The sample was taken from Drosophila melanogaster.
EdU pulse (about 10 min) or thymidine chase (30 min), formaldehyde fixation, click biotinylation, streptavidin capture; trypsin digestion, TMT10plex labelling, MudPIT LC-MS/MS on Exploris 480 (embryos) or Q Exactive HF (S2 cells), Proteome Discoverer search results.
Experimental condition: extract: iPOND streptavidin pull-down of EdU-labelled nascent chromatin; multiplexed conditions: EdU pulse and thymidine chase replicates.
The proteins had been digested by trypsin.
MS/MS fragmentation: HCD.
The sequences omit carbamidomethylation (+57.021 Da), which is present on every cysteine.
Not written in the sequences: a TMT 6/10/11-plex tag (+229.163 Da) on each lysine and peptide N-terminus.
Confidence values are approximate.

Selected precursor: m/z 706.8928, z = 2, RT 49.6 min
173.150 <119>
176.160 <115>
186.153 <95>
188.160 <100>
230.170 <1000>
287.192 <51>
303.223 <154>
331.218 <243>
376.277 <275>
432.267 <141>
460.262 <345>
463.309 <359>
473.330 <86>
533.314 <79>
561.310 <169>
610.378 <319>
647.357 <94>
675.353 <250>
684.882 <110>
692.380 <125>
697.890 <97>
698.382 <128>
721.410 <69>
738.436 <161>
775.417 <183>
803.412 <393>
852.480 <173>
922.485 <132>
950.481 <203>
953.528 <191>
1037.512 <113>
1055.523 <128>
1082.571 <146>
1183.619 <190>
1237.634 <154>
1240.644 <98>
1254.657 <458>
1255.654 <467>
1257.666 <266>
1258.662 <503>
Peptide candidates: {"TETNQFSK": 0.99}
Mods: only the fixed ones
Precursor error: -0.2 ppm
Explained intensity: 64%
Cleavages seen: 7 of 7
Taxon: Drosophila melanogaster
Assignments: y1 at 376.28 | y2 at 463.31 | y3 at 610.38 | y4 at 738.44 | y5 at 852.48 | y6 at 953.53 | y7 at 1082.57 | b1 at 331.22 | b2 at 460.26 | b3 at 561.31 | b4 at 675.35 | b5 at 803.41 | b6 at 950.48 | b7 at 1037.51 | y4-NH3 at 721.41 | a1 at 303.22 | a2 at 432.27 | a3 at 533.31 | a4 at 647.36 | a5 at 775.42 | a6 at 922.49 | p-H2O²⁺ at 697.89 | p-NH3²⁺ at 698.38 | whole tag at 230.17